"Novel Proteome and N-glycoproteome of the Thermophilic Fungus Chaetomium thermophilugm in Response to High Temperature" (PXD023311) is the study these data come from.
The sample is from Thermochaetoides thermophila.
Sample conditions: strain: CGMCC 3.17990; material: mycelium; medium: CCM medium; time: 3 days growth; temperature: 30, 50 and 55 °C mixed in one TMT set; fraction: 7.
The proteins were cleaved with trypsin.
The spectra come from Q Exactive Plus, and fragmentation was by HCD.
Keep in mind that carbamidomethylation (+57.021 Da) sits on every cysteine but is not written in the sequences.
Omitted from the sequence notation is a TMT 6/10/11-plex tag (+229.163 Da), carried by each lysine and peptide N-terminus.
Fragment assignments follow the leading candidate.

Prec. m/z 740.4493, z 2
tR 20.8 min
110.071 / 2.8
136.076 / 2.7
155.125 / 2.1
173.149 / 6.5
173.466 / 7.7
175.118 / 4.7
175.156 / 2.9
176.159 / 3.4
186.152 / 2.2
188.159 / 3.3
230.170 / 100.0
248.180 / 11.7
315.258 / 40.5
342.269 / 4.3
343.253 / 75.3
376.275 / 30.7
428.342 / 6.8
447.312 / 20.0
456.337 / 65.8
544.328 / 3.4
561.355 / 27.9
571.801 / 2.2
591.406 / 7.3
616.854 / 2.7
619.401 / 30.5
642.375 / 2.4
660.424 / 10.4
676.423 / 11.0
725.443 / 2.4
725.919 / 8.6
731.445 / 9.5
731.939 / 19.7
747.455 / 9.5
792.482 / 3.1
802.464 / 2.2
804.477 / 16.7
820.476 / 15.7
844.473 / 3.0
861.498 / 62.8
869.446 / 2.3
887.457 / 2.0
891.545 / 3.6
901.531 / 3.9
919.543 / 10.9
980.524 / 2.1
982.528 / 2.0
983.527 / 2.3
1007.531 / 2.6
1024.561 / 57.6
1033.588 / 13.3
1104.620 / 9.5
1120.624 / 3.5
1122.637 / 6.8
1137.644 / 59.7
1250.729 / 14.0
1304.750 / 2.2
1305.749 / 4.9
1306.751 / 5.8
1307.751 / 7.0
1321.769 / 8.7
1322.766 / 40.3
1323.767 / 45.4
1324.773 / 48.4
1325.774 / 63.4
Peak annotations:
imm Y: 136.076
whole tag: 230.170
a1: 315.258
b1: 343.253
y1: 376.275
a2: 428.342
y2: 447.312
b2: 456.337
y3-NH3: 544.328
y3: 561.355
a3: 591.406
b3: 619.401
y4: 660.424
b4: 676.423
precursor-H2O(2+): 731.445
precursor-NH3(2+): 731.939
y5: 747.455
a6: 792.482
b6-H2O: 802.464
y6: 804.477
b6: 820.476
y7-NH3: 844.473
y7: 861.498
a7: 891.545
b7-H2O: 901.531
b7: 919.543
y8-NH3: 1007.531
y8: 1024.561
b8: 1033.588
b9: 1104.620
y9-NH3: 1120.624
y9: 1137.644
Peptide call: ILYGGSVNAK
Est. probability: 0.99
Chemical formula: C62[13C]8H116N14[15N]2O18; Calculated mass: 1478.8863 Da; Mass error: -1.5 ppm; Species: Chaetomium thermophilum; Neutral mass: 1478.884 Da; Order not fixed by the main ion series: none